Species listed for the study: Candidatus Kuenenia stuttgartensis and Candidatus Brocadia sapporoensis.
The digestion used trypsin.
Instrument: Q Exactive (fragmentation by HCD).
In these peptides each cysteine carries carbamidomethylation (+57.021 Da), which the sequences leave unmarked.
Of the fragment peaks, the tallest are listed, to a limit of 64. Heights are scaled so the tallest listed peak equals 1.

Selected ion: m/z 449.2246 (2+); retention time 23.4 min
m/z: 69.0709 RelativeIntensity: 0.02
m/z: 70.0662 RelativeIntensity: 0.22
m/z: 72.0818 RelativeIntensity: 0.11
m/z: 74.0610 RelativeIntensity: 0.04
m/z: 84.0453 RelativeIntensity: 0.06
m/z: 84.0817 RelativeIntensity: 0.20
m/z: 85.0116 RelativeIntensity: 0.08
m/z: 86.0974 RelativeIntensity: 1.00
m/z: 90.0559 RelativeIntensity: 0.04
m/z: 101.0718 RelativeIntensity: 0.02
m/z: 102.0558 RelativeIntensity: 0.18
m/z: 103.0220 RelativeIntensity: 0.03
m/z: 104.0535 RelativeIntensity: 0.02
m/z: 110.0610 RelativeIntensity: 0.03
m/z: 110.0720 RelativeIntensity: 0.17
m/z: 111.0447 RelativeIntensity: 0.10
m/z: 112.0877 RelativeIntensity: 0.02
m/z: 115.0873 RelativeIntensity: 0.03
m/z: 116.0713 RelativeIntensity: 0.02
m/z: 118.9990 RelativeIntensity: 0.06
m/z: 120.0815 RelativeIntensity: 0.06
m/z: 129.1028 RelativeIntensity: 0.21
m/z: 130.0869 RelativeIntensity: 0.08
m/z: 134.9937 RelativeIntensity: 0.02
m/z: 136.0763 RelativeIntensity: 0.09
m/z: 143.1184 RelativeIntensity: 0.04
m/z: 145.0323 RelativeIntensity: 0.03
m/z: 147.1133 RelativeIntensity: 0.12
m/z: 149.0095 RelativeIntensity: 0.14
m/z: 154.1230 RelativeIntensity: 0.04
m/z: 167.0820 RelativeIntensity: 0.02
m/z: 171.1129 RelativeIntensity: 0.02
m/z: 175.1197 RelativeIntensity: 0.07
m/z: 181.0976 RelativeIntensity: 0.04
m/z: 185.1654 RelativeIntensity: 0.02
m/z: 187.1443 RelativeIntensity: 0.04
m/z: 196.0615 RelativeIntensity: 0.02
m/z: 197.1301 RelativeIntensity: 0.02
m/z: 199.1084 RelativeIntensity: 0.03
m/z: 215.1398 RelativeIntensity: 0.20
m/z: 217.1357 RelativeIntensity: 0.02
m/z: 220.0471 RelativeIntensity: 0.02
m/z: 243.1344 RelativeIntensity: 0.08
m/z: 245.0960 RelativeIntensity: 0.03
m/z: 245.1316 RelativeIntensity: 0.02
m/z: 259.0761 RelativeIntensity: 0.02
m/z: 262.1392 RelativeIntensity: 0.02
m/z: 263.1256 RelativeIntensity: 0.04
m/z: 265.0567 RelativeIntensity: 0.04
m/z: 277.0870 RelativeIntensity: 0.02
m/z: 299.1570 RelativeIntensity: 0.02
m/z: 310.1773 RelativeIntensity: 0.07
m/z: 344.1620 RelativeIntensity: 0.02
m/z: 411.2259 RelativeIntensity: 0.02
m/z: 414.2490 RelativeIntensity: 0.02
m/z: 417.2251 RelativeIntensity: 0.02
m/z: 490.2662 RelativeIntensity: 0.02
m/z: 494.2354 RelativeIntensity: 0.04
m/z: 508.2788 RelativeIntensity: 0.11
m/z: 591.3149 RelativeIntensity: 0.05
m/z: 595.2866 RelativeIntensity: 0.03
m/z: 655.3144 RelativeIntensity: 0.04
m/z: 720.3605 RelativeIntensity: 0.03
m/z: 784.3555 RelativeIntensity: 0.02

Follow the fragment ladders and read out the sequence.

Precursor at m/z 449.2246 and 2+, hence neutral mass 896.435 Da.

The y-ion series, read from the C-terminus, with a start of 19.018 (water plus a proton):
y1 147.1133: +128.0955 = K
y2 310.1773: +163.0640 = Y
y3 411.2259: +101.0486 = T
y4 508.2788: +97.0529 = P
y5 655.3144: +147.0356 = M(+15.99)
y6 784.3555: +129.0411 = E
Spacing between the final y ion and MH+: 113.09 = L/I

matched_peptide = LEM[Oxidation]PTYK; calculated_mass = 896.431 Da. Caveat: nothing in these steps tells L from I.

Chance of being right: 99%
Ion assignments:
70.0662: Imm-P
74.0610: Imm-T
84.0453: Imm-E-H2O
84.0817: Imm-K-NH3
86.0974: Imm-L/I
102.0558: Imm-E
104.0535: Imm-M
129.1028: y1-H2O
130.0869: y1-NH3
136.0763: Imm-Y
147.1133: y1
171.1129: internal PT-CO
181.0976: internal PT-H2O
199.1084: internal PT
215.1398: a2
243.1344: b2
245.0960: internal M[Oxidation]P
259.0761: internal EM[Oxidation]-H2O
277.0870: internal EM[Oxidation]
310.1773: y2
411.2259: y3
417.2251: prec-CH4SO²⁺
490.2662: y4-H2O
508.2788: y4
591.3149: y5-CH4SO
655.3144: y5
720.3605: y6-CH4SO
784.3555: y6